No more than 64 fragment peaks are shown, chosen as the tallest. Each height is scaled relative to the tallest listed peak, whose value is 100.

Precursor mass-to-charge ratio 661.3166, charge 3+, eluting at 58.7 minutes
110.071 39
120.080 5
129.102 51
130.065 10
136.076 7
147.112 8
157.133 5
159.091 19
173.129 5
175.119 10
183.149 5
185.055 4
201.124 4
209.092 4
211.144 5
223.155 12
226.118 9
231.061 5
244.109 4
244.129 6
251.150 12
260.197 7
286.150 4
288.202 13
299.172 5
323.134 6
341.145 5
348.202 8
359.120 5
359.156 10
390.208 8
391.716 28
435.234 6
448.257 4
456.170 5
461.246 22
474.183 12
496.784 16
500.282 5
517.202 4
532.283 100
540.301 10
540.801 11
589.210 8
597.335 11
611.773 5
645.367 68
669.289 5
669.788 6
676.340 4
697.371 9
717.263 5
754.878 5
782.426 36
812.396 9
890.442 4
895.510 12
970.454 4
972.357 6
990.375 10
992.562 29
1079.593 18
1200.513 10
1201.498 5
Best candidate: N[Deamidated]DKDDAGWSPLHIAASAGR
Estimated confidence: secure
Not ruled out: nothing close
Modified residues: deamidation on N1; Intensity explained: 76%; Cleavages seen: 14 of 18; From protein: 26S proteasome non-ATPase regulatory subunit 10 (PSMD10, O75832); Location: 67-85; Protein's organism: Homo sapiens; Observed mass: 1980.928 Da
Fragment annotation: y6 = 532.283 | y7 = 645.367 | Imm-H = 110.071 | y8 = 782.426 | y10 = 992.562 | y8²⁺ = 391.716 | y5 = 461.246 | Imm-W = 159.091 | y11 = 1079.593 | y10²⁺ = 496.784 | y9 = 895.510 | int. LH = 251.150 | int. LH-CO = 223.155 | b4 = 474.183 | y11²⁺ 13C = 540.801 | b3 = 359.156 | y11²⁺ = 540.301 | b9 = 990.375 | y1 = 175.119 | b11 = 1200.513 | y16²⁺ = 812.396 | y14²⁺ = 697.371 | int. PLH = 348.202 | y4 = 390.208 | b5 = 589.210 | int. SPLH = 435.234 | b12²⁺ 13C = 669.788 | int. DK = 244.129 | y15²⁺ = 754.878 | b2 = 231.061 | b3-H2O = 341.145 | b12²⁺ = 669.289 | int. PL = 211.144 | int. PL-CO = 183.149 | int. DDAG = 359.120 | b7 = 717.263 | b4-H2O = 456.170 | y3-NH3 = 286.150 | y9²⁺ = 448.257 | int. GW = 244.109

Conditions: organism=Homo sapiens. Experimental condition: clinical group: histologically normal; time: adult; material: B cells; extract: basic reversed-phase peptide fractionation; method: basic reversed-phase fractionation, LTQ Orbitrap Elite; fraction: 16. Ion dissociation was performed by HCD.